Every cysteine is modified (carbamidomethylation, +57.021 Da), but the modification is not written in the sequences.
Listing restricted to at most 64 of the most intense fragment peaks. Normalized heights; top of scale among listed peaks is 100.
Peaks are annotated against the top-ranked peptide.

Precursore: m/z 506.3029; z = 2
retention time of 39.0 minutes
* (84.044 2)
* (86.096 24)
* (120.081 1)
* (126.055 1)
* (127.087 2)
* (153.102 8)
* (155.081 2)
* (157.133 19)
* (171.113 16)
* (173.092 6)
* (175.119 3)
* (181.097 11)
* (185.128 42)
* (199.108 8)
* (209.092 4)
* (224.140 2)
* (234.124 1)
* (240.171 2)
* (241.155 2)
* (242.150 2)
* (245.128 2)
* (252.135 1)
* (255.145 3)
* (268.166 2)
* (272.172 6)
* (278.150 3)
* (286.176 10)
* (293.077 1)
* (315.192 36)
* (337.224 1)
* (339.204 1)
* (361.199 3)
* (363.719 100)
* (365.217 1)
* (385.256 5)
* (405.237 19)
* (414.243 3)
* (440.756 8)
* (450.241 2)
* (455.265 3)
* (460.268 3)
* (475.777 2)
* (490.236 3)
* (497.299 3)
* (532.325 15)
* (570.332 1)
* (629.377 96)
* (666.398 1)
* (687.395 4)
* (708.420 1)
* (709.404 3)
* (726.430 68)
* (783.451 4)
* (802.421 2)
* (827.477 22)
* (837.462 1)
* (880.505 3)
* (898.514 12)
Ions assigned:
* 86.10 = imm(L/I)
* 120.08 = imm(F)
* 155.08 = int AT-H2O
* 157.13 = a2
* 171.11 = int TP-CO
* 173.09 = int AT
* 175.12 = y1
* 181.10 = int TP-H2O
* 185.13 = b2
* 199.11 = int TP
* 245.13 = int PF
* 255.15 = y2-NH3
* 268.17 = b3-H2O
* 272.17 = y2
* 286.18 = b3
* 315.19 = y5++
* 363.72 = y6++
* 365.22 = b4-H2O
* 385.26 = y3
* 405.24 = y7-H2O++
* 414.24 = y7++
* 440.76 = y8-H2O++
* 455.27 = int PPFL
* 497.30 = parent-H2O++
* 532.33 = y4
* 629.38 = y5
* 709.40 = y6-NH3
* 726.43 = y6
* 827.48 = y7
* 880.51 = y8-H2O
* 898.51 = y8
Proposed sequence: IATPPFLPR (0.99)
Mods: none; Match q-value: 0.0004; Source protein: Na(+)-translocating NADH-quinone reductase subunit F (nqrF, A0A2A6EE71); Protein positions: 234-242; Protein's organism: Prevotella intermedia; Precursor neutral mass: 1010.591 Da; Stretches of unproven order: none

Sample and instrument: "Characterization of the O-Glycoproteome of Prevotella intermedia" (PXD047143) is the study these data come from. The origin of the sample is Prevotella intermedia ATCC 25611 = DSM 20706. The sample: strain: ATCC 25611. The sample was digested using trypsin. The mass spectrometer was Orbitrap Fusion Lumos.